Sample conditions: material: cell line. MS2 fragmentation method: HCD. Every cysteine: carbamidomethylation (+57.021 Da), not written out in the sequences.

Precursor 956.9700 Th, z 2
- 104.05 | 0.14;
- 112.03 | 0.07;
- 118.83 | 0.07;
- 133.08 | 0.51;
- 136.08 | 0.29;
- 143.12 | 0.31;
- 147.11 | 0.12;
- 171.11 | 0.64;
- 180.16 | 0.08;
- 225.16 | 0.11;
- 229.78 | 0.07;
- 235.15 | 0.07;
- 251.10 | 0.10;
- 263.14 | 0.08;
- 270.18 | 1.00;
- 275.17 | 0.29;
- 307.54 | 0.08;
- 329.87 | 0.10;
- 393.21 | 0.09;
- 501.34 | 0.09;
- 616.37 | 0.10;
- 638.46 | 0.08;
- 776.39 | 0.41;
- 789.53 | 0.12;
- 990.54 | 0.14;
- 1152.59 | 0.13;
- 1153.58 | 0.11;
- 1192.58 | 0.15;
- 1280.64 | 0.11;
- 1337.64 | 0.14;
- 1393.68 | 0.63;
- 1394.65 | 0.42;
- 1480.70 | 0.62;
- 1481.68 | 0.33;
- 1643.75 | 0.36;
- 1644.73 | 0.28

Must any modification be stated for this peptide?
No modifications to list.

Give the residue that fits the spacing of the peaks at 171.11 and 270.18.
For a gap of 99.07, the match is valine (V), with residue mass 99.07.

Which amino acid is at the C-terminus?
K, that is, lysine.

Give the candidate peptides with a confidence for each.
GIVYSGGSSDTICDLLGAK (0.90)

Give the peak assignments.
270.18 is b3 | 171.11 is b2 | 1393.68 is y14 | 1480.70 is y15 | 776.39 is y7 | 1643.75 is y16 | 143.12 is a2 | 136.08 is imm. Y | 275.17 is y3 | 1192.58 is y11 | 990.54 is y9 | 147.11 is y1 | 616.37 is y6 | 251.10 is int. YS | 501.34 is y5 | 263.14 is int. VY | 235.15 is int. VY-CO

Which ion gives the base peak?
Identity of m/z 270.18: b3 - the first 3 residues (GIV), charge 1+.

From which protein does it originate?
Cytosolic purine 5'-nucleotidase (NT5C2, P49902), residues 324 to 342.